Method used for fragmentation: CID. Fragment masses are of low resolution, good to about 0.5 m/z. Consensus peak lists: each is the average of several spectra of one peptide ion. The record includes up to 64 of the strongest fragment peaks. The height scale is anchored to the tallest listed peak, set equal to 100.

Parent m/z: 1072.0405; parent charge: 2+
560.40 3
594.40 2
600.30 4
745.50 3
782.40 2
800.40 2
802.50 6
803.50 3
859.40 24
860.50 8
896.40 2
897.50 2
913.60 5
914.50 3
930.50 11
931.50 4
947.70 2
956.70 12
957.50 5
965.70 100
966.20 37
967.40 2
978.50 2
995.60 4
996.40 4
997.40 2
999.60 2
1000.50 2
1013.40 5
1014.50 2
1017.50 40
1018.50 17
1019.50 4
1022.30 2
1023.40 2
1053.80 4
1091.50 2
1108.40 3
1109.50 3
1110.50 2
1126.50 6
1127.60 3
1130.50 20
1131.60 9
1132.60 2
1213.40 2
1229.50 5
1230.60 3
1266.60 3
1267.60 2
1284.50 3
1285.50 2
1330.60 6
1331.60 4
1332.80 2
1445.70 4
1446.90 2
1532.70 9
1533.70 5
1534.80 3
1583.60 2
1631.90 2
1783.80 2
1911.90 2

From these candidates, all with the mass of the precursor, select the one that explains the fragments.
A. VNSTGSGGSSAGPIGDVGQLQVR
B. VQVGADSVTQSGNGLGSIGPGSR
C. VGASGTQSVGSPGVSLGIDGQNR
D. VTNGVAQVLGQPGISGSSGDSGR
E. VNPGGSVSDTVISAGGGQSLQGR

The peptide is VNPGGSVSDTVISAGGGQSLQGR (E). Matched b and y ions per candidate: 4 for A, 2 for B, 3 for C, 3 for D and 22 for E.

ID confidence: 99%
Peak labels:
560.40	y5
745.50	y7 +GQ
802.50	y8 +G
859.40	y9 +G
930.50	y10 +A
1017.50	y11 +S
1130.50	y12 +I
1229.50	y13 +V
1330.60	y14 +T
1445.70	y15 +D
1532.70	y16 +S
965.70	y21++
1013.40	b11
1126.50	b12 +I
1213.40	b13 +S
1284.50	b14 +A
1583.60	b18
1783.80	b20 +SL
1000.50	y11-NH3
956.70	y21-H2O++
996.40	b11-NH3
1108.40	b12-H2O
1266.60	b14-H2O
803.50	y8 isotope
860.50	y9 isotope
931.50	y10 isotope
997.40	b11-NH3 isotope
1014.50	b11 isotope
1018.50	y11 isotope
1127.60	b12 isotope
1131.60	y12 isotope
1230.60	y13 isotope
1285.50	b14 isotope
1331.60	y14 isotope
1533.70	y16 isotope